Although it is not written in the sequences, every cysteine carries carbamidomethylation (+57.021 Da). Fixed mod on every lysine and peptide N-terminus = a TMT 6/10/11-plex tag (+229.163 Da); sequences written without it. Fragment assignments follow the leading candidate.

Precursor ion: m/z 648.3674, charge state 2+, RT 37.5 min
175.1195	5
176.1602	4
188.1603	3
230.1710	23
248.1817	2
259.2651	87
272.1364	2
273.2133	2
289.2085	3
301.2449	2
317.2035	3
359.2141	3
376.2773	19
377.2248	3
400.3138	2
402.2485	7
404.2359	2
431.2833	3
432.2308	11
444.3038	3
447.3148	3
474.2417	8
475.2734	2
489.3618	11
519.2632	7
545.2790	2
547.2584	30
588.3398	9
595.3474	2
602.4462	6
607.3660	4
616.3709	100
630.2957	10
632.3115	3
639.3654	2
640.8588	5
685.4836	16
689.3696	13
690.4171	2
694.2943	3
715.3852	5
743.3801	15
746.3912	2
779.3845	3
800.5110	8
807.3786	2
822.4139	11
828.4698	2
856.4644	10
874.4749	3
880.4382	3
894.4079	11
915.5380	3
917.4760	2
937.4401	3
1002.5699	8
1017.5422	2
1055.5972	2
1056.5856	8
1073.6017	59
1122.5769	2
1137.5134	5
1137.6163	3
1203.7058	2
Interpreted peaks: 230.1710 [intact tag] | 289.2085 [a1] | 317.2035 [b1] | 376.2773 [y1] | 404.2359 [a2] | 432.2308 [b2] | 489.3618 [y2] | 519.2632 [a3] | 547.2584 [b3] | 602.4462 [y3] | 616.3709 [p-CH4SO++] | 630.2957 [b4-CH4SO] | 639.3654 [p-H2O++] | 685.4836 [y4-CH4SO] | 694.2943 [b4] | 743.3801 [b5-CH4SO] | 779.3845 [a5] | 800.5110 [y5-CH4SO] | 807.3786 [b5] | 856.4644 [b6-CH4SO] | 915.5380 [y6-CH4SO]
Match: SDDM[Oxidation]IIK, probability 0.99
Calculated monoisotopic mass: 1294.7208 Da | Precursor mass error: -0.5 ppm | Intensity explained: 48% | Source protein: Uncharacterized zinc-type alcohol dehydrogenase-like protein AdhB (adhB, O06012) | Taxon: Bacillus subtilis | Measured neutral mass: 1294.720 Da | Residues the ladder does not order: none

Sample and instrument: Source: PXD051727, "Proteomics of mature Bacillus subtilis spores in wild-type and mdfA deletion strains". The sample originates from Bacillus subtilis PY79. The sample: strain: PY79; material: mature spores; extract: high pH reversed-phase peptide fraction; fraction: 1. The peptides come from proteins digested with trypsin. The spectra were recorded on Orbitrap Fusion.